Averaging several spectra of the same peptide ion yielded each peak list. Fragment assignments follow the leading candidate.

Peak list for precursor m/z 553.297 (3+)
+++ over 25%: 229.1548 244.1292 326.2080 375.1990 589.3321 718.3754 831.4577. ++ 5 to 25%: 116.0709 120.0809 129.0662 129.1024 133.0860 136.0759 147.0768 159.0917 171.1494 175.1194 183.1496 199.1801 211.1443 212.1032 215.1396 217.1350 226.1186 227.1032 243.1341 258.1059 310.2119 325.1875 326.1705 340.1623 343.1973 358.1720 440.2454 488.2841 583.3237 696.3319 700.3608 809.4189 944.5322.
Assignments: y1 +R 175.1194, y3 +AE 375.1990, y4 +L 488.2841, y5 +T 589.3321, y6 +E 718.3754, y7 +L 831.4577, b2 +GA 129.0662, b5 +TGA 358.1720, y6-H2O 700.3608, b3-H2O 212.1032, b5-H2O 340.1623, b9-H2O 696.3319, b10-H2O 809.4189, GEA internal 258.1059
Proposed peptide: GATGAVGEALLETLAER (99%)
Modified residues: none
Matched intensity: 38%
Backbone bonds with an ion: 8 of 16
Protein: USG-1 protein (usg, P08390)
Organism: Escherichia coli

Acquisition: Sample: Escherichia coli. Frag. method: HCD.